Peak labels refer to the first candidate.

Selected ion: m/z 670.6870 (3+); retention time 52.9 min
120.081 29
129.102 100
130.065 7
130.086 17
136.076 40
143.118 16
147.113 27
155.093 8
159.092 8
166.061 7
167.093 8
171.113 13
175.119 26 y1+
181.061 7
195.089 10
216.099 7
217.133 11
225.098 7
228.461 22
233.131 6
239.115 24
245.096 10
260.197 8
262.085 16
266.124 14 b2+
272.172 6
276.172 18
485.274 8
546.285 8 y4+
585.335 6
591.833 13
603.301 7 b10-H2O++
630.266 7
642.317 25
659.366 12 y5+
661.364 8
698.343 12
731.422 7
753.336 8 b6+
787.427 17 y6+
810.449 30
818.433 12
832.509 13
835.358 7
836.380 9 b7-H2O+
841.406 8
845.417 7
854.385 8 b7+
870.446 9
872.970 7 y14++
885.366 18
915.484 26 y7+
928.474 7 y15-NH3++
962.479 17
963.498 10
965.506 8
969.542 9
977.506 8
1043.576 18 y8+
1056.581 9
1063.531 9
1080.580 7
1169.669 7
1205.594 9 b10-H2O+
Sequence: HQMELNTLKQQLELER
Probability correct: 0.99
Formula: C85H144N26O28S
Share of listed intensity explained: 20%
Bonds covered: 9 of 15
Species: Homo sapiens
Measured neutral mass: 2009.039 Da
Residues the ladder does not order: H1-Q2, M3-N6, E13-E15
Likely co-fragmented peptide: AVLSHTFGGPLLK, charge 2, m/z 670.39; its peaks: y1+ 147.113, b2+ 171.113, y2+ 260.197, b9+ 870.446, y9+ 969.542, y10+ 1056.581, b11+ 1080.580, y11+ 1169.669

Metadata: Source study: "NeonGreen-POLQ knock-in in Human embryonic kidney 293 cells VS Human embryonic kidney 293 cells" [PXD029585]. Species: Homo sapiens. Experimental condition: strain: HEK-293T; material: nuclear extract; extract: mNeonGreen-Trap immunoprecipitation. Protease used: trypsin. Instrument and fragmentation method: Orbitrap Exploris 480, HCD.